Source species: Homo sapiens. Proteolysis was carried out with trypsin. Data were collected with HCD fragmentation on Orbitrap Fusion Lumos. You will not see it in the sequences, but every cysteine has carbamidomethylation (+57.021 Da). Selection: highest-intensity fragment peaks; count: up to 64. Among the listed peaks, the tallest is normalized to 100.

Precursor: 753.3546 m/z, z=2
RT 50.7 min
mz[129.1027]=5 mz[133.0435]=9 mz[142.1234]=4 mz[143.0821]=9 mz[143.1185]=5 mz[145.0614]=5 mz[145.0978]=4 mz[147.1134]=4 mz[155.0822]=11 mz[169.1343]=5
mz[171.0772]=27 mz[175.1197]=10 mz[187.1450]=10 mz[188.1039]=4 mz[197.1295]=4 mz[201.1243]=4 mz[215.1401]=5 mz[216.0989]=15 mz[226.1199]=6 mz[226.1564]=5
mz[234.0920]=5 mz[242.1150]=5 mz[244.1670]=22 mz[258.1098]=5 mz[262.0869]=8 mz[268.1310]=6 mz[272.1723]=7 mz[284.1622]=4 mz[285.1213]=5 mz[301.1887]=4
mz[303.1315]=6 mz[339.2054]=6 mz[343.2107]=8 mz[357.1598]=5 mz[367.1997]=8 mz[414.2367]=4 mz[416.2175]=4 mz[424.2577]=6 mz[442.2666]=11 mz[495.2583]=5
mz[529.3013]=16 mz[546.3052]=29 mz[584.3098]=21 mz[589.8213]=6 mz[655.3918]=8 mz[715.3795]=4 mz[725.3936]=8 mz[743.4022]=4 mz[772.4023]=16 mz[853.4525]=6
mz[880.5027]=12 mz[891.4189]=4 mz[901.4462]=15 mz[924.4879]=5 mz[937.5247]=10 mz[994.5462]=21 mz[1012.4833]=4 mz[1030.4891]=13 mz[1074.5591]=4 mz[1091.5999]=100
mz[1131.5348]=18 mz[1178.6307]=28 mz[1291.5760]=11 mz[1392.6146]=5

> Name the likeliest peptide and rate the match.
ITCTEEGWSPTPK 99%

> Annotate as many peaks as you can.
147.1134	y1 +K
244.1670	y2 +P
442.2666	y4 +PT
529.3013	y5 +S
715.3795	y6 +W
772.4023	y7 +G
901.4462	y8 +E
1030.4891	y9 +E
1131.5348	y10 +T
1291.5760	y11 +C
1392.6146	y12 +T
215.1401	b2 +IT
129.1027	y1-H2O
226.1564	y2-H2O
424.2577	y4-H2O
1012.4833	y9-H2O
197.1295	b2-H2O
357.1598	b3-H2O
187.1450	a2
133.0435	C(cam) immonium

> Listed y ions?
y1, y2, y4, y5, y6, y7, y8, y9, y10, y11 and y12.

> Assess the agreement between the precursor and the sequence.
The mass error is +5.2 ppm, as the calculated m/z is 753.3507.

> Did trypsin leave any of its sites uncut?
Zero missed sites.

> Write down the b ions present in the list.
b2.